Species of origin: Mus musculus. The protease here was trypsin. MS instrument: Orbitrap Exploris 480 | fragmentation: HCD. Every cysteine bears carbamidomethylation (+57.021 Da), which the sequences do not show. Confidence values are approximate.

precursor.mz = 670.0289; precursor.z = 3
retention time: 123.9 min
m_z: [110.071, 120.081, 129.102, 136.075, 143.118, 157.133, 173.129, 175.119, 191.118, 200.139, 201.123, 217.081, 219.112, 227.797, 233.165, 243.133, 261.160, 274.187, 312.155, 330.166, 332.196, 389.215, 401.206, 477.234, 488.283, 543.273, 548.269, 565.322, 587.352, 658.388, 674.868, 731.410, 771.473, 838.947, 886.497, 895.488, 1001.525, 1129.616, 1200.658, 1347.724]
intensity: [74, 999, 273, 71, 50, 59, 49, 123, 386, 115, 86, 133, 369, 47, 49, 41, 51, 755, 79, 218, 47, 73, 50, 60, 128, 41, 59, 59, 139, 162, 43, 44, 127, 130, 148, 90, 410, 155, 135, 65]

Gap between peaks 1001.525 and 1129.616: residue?
It works out to 128.091, which fits lysine (K) (residue mass 128.095).

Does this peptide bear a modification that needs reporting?
Yes, the peptide bears deamidation on N10.

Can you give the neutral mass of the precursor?
In daltons, 2007.065, from (m/z − 1.00728) × 3.

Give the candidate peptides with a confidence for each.
FAISELFAKN(deam)DLAVVDVR (high)

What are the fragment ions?
175.119	y1
274.187	y2
389.215	y3
488.283	y4
587.352	y5
658.388	y6
771.473	y7
886.497	y8
1001.525	y9
1129.616	y10
1200.658	y11
1347.724	y12
838.947	y15^2
895.488	y16^2
219.112	b2
332.196	b3
548.269	b5
191.118	a2
173.129	IS-CO internal
200.139	AK internal
201.123	IS internal
217.081	SE internal
233.165	LF-CO internal
243.133	EL internal
261.160	LF internal
312.155	ISE-H2O internal
330.166	ISE internal
477.234	SELF internal
120.081	Imm-F